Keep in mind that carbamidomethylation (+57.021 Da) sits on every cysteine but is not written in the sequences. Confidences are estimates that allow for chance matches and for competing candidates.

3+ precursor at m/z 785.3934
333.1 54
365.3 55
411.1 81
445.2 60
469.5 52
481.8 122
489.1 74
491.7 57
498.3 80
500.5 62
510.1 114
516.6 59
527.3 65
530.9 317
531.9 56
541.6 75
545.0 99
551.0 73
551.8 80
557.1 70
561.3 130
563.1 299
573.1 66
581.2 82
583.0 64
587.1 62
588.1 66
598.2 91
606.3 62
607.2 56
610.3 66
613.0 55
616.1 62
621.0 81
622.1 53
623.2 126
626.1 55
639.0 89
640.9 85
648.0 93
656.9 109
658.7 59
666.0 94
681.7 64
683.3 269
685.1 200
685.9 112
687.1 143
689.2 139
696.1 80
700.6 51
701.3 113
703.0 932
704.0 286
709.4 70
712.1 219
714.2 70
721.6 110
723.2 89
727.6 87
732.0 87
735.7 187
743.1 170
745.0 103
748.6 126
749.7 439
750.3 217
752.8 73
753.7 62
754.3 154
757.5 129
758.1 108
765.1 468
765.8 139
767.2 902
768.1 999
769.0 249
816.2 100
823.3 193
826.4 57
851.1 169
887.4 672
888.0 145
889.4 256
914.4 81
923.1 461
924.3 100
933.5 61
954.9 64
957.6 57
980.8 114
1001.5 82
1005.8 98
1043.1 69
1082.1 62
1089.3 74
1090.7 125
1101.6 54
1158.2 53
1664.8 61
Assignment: [Gln->pyro-Glu]-QIADVAGAMLQIAEAAQLEDGTR
ID confidence: strong, 90%
Not ruled out: -
Theoretical neutral mass: 2353.1584 Da; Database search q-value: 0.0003; Observed mass: 2353.158 Da; Order not shown by the fragments: Q1-D4, G7-A8, Q11-I12, A13-A15, A16-Q17, L18-D20, G21-T22
Peaks accounted for: 333.1 = y3 | 889.4 = y8 | 701.3 = y13^2 | 758.1 = y14^2 | 887.4 = y17^2 | 923.1 = y18^2 | 411.1 = b4 | 510.1 = b5 | 581.2 = b6 | 709.4 = b8 | 598.2 = b12^2 | 1664.8 = b17 | 1090.7 = b22^2 | 823.3 = y15^2 or b9-NH3

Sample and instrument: For digestion, trypsin was used. MS2 fragmentation method: CID. Fragment tolerance: 0.5 m/z.